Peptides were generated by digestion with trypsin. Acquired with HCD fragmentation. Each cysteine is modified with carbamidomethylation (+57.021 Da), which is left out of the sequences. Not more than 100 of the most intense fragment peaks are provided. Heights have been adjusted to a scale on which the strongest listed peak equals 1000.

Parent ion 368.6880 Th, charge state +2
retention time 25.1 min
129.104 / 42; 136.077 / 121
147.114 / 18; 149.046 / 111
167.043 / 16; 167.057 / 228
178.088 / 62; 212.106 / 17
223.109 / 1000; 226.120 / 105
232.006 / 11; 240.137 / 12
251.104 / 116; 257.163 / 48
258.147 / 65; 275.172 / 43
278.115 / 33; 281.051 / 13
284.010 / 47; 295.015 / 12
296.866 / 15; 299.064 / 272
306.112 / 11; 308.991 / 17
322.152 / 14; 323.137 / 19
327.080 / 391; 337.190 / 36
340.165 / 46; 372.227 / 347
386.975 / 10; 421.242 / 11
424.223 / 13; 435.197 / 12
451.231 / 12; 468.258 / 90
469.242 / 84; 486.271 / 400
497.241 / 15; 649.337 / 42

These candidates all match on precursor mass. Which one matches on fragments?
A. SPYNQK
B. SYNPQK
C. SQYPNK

The answer is B.

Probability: 0.99
Ion assignments:
a2	223.11
y4	486.27
y3	372.23
Y immonium	136.08
b2	251.10
internal PQ	226.12
y4-H2O	468.26
y4-NH3	469.24
y2-NH3	258.15
y2-H2O	257.16
internal NPQ	340.17
y2	275.17
y1-H2O	129.10
y5	649.34
internal YN	278.12
y1	147.11
internal NP	212.11